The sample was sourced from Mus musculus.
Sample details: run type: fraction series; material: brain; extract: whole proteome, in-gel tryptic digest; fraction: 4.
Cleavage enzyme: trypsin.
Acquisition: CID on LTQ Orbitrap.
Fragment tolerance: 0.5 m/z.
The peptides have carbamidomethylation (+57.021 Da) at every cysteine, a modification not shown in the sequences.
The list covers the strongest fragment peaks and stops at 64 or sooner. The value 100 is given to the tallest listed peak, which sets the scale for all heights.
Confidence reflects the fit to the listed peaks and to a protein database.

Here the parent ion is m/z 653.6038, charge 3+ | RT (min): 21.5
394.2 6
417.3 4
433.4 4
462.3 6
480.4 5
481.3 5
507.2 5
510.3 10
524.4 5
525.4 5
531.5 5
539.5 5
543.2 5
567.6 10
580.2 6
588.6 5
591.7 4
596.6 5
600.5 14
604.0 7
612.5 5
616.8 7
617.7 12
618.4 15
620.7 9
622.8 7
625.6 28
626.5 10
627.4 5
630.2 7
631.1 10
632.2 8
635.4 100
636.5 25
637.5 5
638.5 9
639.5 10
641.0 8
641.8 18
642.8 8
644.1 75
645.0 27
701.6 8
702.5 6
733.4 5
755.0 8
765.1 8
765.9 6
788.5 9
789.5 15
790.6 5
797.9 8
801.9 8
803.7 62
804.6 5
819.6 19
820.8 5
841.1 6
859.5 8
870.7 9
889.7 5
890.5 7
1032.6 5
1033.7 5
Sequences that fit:
1. QLDHESDDADREDEER	strong
Share of listed intensity explained: 10%
Bond coverage: 6 of 15
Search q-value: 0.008
Source protein: DmX-like protein 2 (Dmxl2, Q8BPN8)
Protein's organism: Mus musculus
Precursor neutral mass: 1957.790 Da
Residues the ladder does not order: Q1-L2, E5-S6, A9-R11, E12-R16
Peaks accounted for:
394.2 6 n/a
417.3 4 n/a
433.4 4 n/a
462.3 6 n/a
480.4 5 n/a
481.3 5 n/a
507.2 5 n/a
510.3 10 y8(2+)
524.4 5 n/a
525.4 5 n/a
531.5 5 n/a
539.5 5 n/a
543.2 5 n/a
567.6 10 n/a
580.2 6 n/a
588.6 5 n/a
591.7 4 n/a
596.6 5 n/a
600.5 14 n/a
604.0 7 n/a
612.5 5 n/a
616.8 7 n/a
617.7 12 n/a
618.4 15 n/a
620.7 9 n/a
622.8 7 n/a
625.6 28 y10(2+)
626.5 10 n/a
627.4 5 n/a
630.2 7 n/a
631.1 10 n/a
632.2 8 n/a
635.4 100 n/a
636.5 25 n/a
637.5 5 n/a
638.5 9 n/a
639.5 10 n/a
641.0 8 n/a
641.8 18 b11(2+)
642.8 8 n/a
644.1 75 n/a
645.0 27 n/a
701.6 8 n/a
702.5 6 n/a
733.4 5 y12(2+)
755.0 8 n/a
765.1 8 n/a
765.9 6 n/a
788.5 9 n/a
789.5 15 n/a
790.6 5 n/a
797.9 8 n/a
801.9 8 y13(2+)
803.7 62 n/a
804.6 5 n/a
819.6 19 n/a
820.8 5 n/a
841.1 6 n/a
859.5 8 y14(2+)
870.7 9 n/a
889.7 5 n/a
890.5 7 n/a
1032.6 5 n/a
1033.7 5 n/a